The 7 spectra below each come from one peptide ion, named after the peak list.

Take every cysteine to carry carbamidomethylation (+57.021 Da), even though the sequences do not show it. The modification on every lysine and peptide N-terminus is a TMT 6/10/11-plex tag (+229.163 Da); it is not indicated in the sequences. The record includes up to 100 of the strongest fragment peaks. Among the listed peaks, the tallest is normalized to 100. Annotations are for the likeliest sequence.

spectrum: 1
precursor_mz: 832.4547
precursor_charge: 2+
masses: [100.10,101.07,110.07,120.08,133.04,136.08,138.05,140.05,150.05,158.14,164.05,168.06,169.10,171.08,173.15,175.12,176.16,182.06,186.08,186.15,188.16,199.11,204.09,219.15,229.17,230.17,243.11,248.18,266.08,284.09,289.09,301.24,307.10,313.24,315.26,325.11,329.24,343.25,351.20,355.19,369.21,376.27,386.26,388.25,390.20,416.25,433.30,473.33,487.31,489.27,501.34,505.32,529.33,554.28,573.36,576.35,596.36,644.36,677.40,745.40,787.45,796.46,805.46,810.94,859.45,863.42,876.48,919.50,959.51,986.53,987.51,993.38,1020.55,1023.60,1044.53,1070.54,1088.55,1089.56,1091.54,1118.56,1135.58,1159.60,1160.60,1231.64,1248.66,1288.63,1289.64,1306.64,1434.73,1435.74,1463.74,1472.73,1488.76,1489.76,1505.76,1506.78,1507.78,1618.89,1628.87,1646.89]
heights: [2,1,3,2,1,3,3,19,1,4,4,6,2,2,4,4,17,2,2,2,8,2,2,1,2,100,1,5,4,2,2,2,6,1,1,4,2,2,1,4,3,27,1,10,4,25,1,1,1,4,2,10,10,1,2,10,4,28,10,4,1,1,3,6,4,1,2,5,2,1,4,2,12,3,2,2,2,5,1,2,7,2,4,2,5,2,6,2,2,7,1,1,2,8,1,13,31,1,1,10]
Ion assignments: 101.07 imm. Q | 230.17 tag ion | 376.27 y1 | 388.25 a1 | 416.25 b1 | 487.31 y2-H2O | 501.34 a2 | 505.32 y2 | 529.33 b2 | 576.35 y3 | 644.36 b3 | 677.40 y4 | 745.40 b4 | 787.45 y5-H2O | 805.46 y5 | 859.45 b5 | 919.50 y6 | 959.51 a6 | 987.51 b6 | 1020.55 y7 | 1070.54 b7-H2O | 1088.55 b7 | 1118.56 y8-NH3 | 1135.58 y8 | 1159.60 b8 | 1231.64 y9-NH3 | 1248.66 y9 | 1288.63 b9
Best match: WLDTNQTAEK
Conf.: near certain, 99%
Elemental formula: C68[13C]8H120N16[15N]2O23 | Matched intensity: 52% | Taxon: Nematostella vectensis

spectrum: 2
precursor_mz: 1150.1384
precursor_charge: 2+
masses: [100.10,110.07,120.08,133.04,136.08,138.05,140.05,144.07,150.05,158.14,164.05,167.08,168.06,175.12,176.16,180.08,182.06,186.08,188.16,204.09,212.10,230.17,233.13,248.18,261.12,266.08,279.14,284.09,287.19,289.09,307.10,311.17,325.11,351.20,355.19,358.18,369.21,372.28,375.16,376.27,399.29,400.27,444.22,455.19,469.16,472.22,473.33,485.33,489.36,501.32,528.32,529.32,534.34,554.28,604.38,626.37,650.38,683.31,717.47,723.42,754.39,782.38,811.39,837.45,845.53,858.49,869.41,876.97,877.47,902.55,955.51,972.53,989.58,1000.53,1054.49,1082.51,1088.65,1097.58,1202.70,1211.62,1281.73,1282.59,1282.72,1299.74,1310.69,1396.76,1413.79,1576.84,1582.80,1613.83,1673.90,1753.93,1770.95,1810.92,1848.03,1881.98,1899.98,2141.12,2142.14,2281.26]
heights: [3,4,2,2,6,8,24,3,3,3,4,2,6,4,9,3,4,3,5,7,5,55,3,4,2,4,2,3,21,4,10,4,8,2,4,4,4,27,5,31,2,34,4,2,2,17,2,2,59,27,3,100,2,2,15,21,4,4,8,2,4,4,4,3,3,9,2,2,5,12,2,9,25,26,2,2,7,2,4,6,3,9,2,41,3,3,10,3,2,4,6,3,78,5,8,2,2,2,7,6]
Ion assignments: 136.08 imm. Y | 212.10 int(NP) | 230.17 tag ion | 233.13 int(PY-CO) | 261.12 int(PY) | 287.19 b1 | 311.17 int(PNV) | 358.18 int(PPY) | 372.28 a2 | 375.16 int(PYN) | 376.27 y1 | 400.27 b2 | 472.22 int(PPYN) | 489.36 y2 | 501.32 a3 | 529.32 b3 | 604.38 y3 | 626.37 b4 | 650.38 y10^2+ | 683.31 int(PPYNPN) | 717.47 y4 | 723.42 b5 | 837.45 y13^2+ | 845.53 y5 | 876.97 y14-H2O^2+ | 877.47 y14-NH3^2+ | 902.55 y6 | 972.53 a7 | 989.58 y7 | 1000.53 b7 | 1088.65 y8 | 1097.58 b8 | 1202.70 y9 | 1211.62 b9 | 1281.73 y10-H2O | 1282.72 y10-NH3 | 1299.74 y10 | 1310.69 b10 | 1396.76 y11-NH3 | 1413.79 y11 | 1576.84 y12 | 1582.80 b13 | 1673.90 y13 | 1753.93 y14-NH3 | 1770.95 y14 | 1810.92 b15 | 1881.98 y15-H2O | 1899.98 y15
Best match: GIEPPYNPNVSGQLDLK
Conf.: near certain, 99%
Elemental formula: C98[13C]8H169N23[15N]2O31 | Matched intensity: 76% | Taxon: Nematostella vectensis

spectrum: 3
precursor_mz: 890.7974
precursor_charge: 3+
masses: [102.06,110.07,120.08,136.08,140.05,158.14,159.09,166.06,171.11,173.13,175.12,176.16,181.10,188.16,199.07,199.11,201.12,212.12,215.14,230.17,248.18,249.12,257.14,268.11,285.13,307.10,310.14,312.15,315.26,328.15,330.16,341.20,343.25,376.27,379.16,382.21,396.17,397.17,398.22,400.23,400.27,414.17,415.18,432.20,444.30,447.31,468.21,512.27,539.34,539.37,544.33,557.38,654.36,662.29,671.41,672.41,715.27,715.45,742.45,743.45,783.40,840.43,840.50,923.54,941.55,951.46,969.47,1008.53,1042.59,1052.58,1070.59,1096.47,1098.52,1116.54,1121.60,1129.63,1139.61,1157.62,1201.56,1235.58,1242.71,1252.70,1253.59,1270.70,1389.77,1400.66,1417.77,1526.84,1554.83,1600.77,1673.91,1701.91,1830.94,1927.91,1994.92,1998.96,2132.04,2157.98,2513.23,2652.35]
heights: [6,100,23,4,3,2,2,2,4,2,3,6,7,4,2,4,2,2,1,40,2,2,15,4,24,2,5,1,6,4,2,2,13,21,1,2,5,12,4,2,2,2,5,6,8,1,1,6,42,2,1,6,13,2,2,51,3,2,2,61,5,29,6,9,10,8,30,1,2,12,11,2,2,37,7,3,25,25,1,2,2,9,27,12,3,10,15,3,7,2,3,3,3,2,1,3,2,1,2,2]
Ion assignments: 102.06 imm. E | 110.07 imm. H | 120.08 imm. F | 136.08 imm. Y | 171.11 int(PT-CO) | 173.13 int(SI-CO) | 181.10 int(PT-H2O) | 199.11 int(PT) | 201.12 int(SI) | 215.14 int(TL) | 230.17 tag ion | 257.14 int(FH-CO) | 285.13 int(FH) | 310.14 int(PTE-H2O) | 312.15 int(TLD-H2O) | 315.26 a1 | 328.15 int(PTE) | 330.16 int(TLD) | 343.25 b1 | 376.27 y1 | 396.17 int(HFE-H2O) | 398.22 int(IFH) | 414.17 int(HFE) | 415.18 int(PTES) | 432.20 int(FHF) | 444.30 b2 | 539.34 y2 | 539.37 b3-H2O | 557.38 b3 | 654.36 y3 | 672.41 b4 | 715.45 a5 | 743.45 b5 | 783.40 y4 | 840.43 y5 | 840.50 b6 | 923.54 b7-H2O | 941.55 b7 | 951.46 y6-H2O | 969.47 y6 | 1042.59 a8 | 1052.58 b8-H2O | 1070.59 b8 | 1098.52 y7-H2O | 1116.54 y7 | 1129.63 a9 | 1139.61 b9-H2O | 1157.62 b9 | 1235.58 y8-H2O | 1242.71 a10 | 1252.70 b10-H2O | 1253.59 y8 | 1270.70 b10 | 1389.77 a11 | 1400.66 y9 | 1417.77 b11 | 1526.84 a12 | 1554.83 b12 | 1600.77 y11 | 1673.91 a13 | 1701.91 b13 | 1830.94 b14 | 1927.91 y14 | 1998.96 y15 | 2132.04 b17
Best match: LTLDAPTESIFHFEGEDYK
Conf.: near certain, 99%
Elemental formula: C117[13C]8H186N24[15N]2O38 | Matched intensity: 90% | Taxon: Nematostella vectensis

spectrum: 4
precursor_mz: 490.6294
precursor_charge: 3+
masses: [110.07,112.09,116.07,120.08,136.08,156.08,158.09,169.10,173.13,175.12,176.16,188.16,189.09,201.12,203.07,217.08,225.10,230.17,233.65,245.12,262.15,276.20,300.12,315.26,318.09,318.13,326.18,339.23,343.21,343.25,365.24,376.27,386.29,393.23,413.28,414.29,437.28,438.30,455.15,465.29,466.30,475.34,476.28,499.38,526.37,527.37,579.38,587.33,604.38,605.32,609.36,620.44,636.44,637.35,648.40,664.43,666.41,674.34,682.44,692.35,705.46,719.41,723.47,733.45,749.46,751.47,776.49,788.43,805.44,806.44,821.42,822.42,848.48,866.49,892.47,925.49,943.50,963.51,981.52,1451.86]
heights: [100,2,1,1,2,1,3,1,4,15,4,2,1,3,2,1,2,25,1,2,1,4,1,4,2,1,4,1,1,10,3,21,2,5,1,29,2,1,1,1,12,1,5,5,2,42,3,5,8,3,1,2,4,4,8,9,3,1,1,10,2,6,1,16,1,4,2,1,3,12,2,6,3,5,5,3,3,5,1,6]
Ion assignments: 110.07 imm. H | 203.07 int(SD) | 225.10 int(HS) | 230.17 tag ion | 315.26 a1 | 318.09 int(SDD) | 343.25 b1 | 376.27 y1 | 386.29 a2 | 414.29 b2 | 455.15 int(HSDD) | 499.38 a3 | 527.37 b3 | 604.38 y3 | 636.44 a4 | 664.43 b4 | 719.41 y4 | 723.47 a5 | 733.45 b5-H2O | 751.47 b5 | 788.43 y5-H2O | 806.44 y5 | 848.48 b6-H2O | 866.49 b6 | 925.49 y6-H2O | 943.50 y6 | 963.51 b7-H2O | 981.52 b7
Best match: IALHSDDIK
Conf.: near certain, 99%
Elemental formula: C60[13C]8H114N14[15N]2O19 | Matched intensity: 67%

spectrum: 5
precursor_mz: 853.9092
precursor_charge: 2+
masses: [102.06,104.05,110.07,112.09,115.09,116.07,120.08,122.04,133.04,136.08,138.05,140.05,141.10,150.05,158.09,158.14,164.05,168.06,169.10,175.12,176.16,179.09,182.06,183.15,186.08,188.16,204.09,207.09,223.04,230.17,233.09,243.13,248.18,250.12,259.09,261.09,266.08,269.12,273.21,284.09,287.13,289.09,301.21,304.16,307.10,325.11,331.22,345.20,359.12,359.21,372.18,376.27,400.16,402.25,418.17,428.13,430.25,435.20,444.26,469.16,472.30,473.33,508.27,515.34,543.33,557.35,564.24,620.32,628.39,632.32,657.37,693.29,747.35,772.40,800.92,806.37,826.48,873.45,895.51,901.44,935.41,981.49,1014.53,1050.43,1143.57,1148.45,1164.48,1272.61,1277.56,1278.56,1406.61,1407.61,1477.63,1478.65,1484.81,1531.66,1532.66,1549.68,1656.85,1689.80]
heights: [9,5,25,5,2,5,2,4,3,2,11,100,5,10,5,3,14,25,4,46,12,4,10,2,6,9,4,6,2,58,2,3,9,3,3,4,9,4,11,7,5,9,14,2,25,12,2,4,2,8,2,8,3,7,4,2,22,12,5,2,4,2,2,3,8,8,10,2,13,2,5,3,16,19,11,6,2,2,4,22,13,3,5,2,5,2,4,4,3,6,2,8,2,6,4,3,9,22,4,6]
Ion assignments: 102.06 imm. E | 104.05 imm. M | 112.09 imm. R-NH3 | 158.09 y1-NH3 | 175.12 y1 | 230.17 tag ion | 273.21 a1 | 287.13 y2-NH3 | 301.21 b1 | 304.16 y2 | 359.12 int(NDE) | 372.18 int(EIE) | 402.25 a2 | 418.17 y3-NH3 | 430.25 b2 | 435.20 y3 | 515.34 a3 | 543.33 b3 | 564.24 y4 | 657.37 b4 | 693.29 y5 | 772.40 b5 | 806.37 y6 | 873.45 a6 | 901.44 b6 | 935.41 y7 | 1014.53 b7 | 1050.43 y8 | 1143.57 b8 | 1164.48 y9 | 1272.61 b9 | 1277.56 y10 | 1406.61 y11
Best match: AELNDEIEEMER
Conf.: near certain, 99%
Elemental formula: C67[13C]4H116N17[15N]O28S | Matched intensity: 38% | Taxon: Nematostella vectensis

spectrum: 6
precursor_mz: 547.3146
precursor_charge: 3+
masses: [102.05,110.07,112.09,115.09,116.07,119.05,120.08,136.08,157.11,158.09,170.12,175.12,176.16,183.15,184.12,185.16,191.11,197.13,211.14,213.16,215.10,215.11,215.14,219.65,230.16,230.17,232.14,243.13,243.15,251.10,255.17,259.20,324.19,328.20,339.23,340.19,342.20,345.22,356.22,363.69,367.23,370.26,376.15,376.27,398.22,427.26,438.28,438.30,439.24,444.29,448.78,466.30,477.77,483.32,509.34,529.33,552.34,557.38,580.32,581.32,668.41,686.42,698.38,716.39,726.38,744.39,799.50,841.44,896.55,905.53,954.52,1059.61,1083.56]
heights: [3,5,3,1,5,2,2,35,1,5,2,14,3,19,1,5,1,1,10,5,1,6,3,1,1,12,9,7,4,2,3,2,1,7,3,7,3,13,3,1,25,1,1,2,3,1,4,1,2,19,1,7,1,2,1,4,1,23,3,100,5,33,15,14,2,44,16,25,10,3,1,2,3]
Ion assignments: 102.05 imm. E | 110.07 imm. H | 112.09 imm. R-NH3 | 136.08 imm. Y | 157.11 y1-H2O | 158.09 y1-NH3 | 175.12 y1 | 183.15 int(PL-CO) | 184.12 b1^2+ | 185.16 int(LV-CO) | 211.14 int(PL) | 213.16 int(LV) | 215.10 int(VD) | 215.11 y2-NH3 | 215.14 int(LE-CO) | 230.17 tag ion | 232.14 y2 | 243.13 int(LE) | 324.19 int(ELV-H2O) | 328.20 y3-NH3 | 339.23 a1 | 340.19 int(PLE) | 342.20 int(ELV) | 345.22 y3 | 356.22 int(LEL) | 363.69 b4-H2O^2+ | 367.23 b1 | 376.15 int(DYP) | 427.26 y4-NH3 | 438.30 a2 | 444.29 y4 | 448.78 y8^2+ | 466.30 b2 | 477.77 b6^2+ | 552.34 int(PLELV) | 557.38 y5 | 581.32 b3 | 668.41 y6-H2O | 686.42 y6 | 716.39 a4 | 726.38 b4-H2O | 744.39 b4 | 799.50 y7 | 841.44 b5 | 896.55 y8 | 954.52 b6 | 1059.61 y9 | 1083.56 b7
Best match: HVDYPLELVIGR
Conf.: very likely, 90%
Elemental formula: C73[13C]4H123N18[15N]O20 | Matched intensity: 88% | Taxon: Nematostella vectensis

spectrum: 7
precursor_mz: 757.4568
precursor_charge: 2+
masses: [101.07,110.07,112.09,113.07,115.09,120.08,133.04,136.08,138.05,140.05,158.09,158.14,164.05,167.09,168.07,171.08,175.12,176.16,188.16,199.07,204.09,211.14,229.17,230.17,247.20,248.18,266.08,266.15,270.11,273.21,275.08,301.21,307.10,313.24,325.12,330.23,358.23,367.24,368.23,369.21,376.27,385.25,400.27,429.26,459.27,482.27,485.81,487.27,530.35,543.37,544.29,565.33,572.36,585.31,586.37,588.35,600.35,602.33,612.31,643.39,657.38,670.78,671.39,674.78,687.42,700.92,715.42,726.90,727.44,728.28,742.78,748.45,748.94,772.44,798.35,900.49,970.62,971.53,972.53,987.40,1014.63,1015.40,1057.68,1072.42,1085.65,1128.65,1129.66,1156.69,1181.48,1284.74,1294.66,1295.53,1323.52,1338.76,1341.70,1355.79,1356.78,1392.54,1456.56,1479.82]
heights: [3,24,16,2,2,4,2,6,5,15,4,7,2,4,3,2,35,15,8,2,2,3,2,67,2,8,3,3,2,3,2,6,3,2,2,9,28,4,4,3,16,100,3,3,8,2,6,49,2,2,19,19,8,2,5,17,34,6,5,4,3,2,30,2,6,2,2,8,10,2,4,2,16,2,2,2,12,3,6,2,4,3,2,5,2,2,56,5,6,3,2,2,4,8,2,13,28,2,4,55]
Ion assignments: 101.07 imm. Q | 112.09 imm. R-NH3 | 158.09 y1-NH3 | 175.12 y1 | 230.17 tag ion | 330.23 a1 | 358.23 b1 | 367.24 y3-H2O | 368.23 y3-NH3 | 385.25 y3 | 429.26 b2 | 482.27 y4-H2O | 485.81 y6^2+ | 544.29 b3 | 565.33 b6^2+ | 586.37 int(DLK) | 657.38 b4 | 748.45 p-H2O^2+ | 748.94 p-NH3^2+ | 970.62 y6 | 1014.63 b5 | 1085.65 y7 | 1129.66 b6 | 1156.69 y8
Best match: QADLKDPLR
Conf.: near certain, 99%
Elemental formula: C61[13C]8H118N16[15N]2O19 | Matched intensity: 44% | Taxon: Nematostella vectensis

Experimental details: Organism of origin: Nematostella vectensis. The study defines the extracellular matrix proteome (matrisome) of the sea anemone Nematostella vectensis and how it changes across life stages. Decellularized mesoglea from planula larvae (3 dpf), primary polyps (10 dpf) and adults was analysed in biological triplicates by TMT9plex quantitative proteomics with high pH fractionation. Proteins were proteolysed with trypsin. Acquired on Q Exactive.